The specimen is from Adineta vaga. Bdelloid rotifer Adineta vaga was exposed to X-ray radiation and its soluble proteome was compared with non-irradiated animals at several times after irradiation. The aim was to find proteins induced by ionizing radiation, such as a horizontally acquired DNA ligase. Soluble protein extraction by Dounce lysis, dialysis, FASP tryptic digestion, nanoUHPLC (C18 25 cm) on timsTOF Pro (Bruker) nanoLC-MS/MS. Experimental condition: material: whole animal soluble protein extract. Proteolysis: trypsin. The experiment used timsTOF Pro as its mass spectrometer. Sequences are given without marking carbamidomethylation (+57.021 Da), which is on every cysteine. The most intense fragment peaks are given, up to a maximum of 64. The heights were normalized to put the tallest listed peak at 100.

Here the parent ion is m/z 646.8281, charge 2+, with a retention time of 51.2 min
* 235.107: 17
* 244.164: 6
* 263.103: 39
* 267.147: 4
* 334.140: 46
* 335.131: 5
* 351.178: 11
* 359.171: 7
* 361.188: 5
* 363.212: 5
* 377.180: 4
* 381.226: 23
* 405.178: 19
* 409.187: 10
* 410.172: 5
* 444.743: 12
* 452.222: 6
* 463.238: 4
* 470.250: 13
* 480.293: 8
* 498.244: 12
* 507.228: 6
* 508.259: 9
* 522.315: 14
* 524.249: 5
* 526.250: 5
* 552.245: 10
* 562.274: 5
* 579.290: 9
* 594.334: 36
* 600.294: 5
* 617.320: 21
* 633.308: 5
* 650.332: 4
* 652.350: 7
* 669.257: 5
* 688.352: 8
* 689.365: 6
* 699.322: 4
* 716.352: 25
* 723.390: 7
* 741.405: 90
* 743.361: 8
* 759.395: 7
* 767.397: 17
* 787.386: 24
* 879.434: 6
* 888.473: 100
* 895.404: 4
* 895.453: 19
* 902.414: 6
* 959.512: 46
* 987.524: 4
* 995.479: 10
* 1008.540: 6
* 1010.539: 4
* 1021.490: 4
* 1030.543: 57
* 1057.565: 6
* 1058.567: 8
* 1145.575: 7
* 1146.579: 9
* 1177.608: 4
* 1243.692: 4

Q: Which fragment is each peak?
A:
244.164 y2
381.226 y3
480.293 y4
594.334 y5
741.405 y6
888.473 y7
444.743 y7++
959.512 y8
1030.543 y9
1145.575 y10
263.103 b2
334.140 b3
405.178 b4
552.245 b5
363.212 y3-H2O
895.404 b8-NH3
235.107 a2
377.180 a4
524.249 a5
351.178 internal-NVH
361.188 internal-FNV
409.187 internal-FFN
498.244 internal-FNVH
508.259 internal-FFNV
1146.579 y10 isotope

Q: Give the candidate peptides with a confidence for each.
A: FDAAFFNVHPK
Match probability: 99%

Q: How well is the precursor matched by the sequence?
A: Using the theoretical m/z of 646.8248, one obtains an error of +5.2 ppm.

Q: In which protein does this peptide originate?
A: Fatty acid synthase (EDS130_LOCUS17686, A0A814KV93, Adineta ricciae), residues 84 to 94 (shared; other genes: 14).

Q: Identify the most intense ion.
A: The peak at m/z 888.473 belongs to y7, i.e. the last 7 residues (FFNVHPK), charge 1+.

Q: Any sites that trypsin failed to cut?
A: Missed sites: 0.